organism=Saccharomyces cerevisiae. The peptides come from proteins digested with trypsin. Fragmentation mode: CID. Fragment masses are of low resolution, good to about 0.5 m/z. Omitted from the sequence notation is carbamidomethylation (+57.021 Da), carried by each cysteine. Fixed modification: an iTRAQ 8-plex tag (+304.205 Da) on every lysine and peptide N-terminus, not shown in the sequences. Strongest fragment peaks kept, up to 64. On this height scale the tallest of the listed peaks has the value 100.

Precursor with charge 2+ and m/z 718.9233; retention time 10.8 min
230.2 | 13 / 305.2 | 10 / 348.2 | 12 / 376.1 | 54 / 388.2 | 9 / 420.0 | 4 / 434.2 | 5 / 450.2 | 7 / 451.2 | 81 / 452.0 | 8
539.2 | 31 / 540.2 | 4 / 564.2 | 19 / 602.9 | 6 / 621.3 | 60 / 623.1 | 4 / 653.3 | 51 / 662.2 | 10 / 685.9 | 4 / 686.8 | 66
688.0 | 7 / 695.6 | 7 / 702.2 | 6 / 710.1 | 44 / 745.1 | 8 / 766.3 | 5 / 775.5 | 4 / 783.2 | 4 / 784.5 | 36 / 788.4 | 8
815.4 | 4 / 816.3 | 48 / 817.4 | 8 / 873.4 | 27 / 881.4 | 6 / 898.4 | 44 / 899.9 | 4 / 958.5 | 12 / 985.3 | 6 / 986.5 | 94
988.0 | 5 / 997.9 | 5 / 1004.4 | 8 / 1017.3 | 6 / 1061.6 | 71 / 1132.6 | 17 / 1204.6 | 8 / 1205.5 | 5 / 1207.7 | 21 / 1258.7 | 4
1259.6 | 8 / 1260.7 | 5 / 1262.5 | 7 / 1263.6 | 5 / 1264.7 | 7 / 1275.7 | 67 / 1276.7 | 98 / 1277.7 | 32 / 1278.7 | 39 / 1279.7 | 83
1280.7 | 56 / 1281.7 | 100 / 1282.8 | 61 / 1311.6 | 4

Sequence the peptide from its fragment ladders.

Since the precursor at m/z 718.9233 has charge 2+, its neutral mass is 1435.832 Da.

y ladder, starting at 19.018 for water plus a proton, read from the C-terminus:
y1 451.2: +432.2 = K(+304.21)
y2 564.2: +113.0 = L/I
y3 621.3: +57.1 = G
y4 784.5: +163.2 = Y
y5 898.4: +113.9 = N
y6 1061.6: +163.2 = Y
Intact peptide (MH+) less the final y ion: 375.2 = A with the terminal +304.21

From a start of one proton (1.007), the b ions read from the N-terminal end:
b1 376.1: +375.1 = A with the terminal +304.21
b2 539.2: +163.1 = Y
b3 653.3: +114.1 = N
b4 816.3: +163.0 = Y
b5 873.4: +57.1 = G
b6 986.5: +113.1 = L/I
Subtract the last b ion from the whole peptide (MH+, less water): 432.3 = K(+304.21)

AYNYGIK, calculated mass 1435.828 Da, is the peptide that was matched. These steps cannot tell L from I.

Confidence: firm
Fragment annotation:
ion	m/z
y1	451.2
y2	564.2
y3	621.3
y4	784.5
y5	898.4
y6	1061.6
b1	376.1
b2	539.2
b3	653.3
b4	816.3
b5	873.4
b6	986.5
y1-NH3	434.2
y4-H2O	766.3
y5-NH3	881.4
a1	348.2
a4	788.4
a6	958.5
prec-H2O²⁺	710.1
y1 isotope	452.0
b2 isotope	540.2
b4 isotope	817.4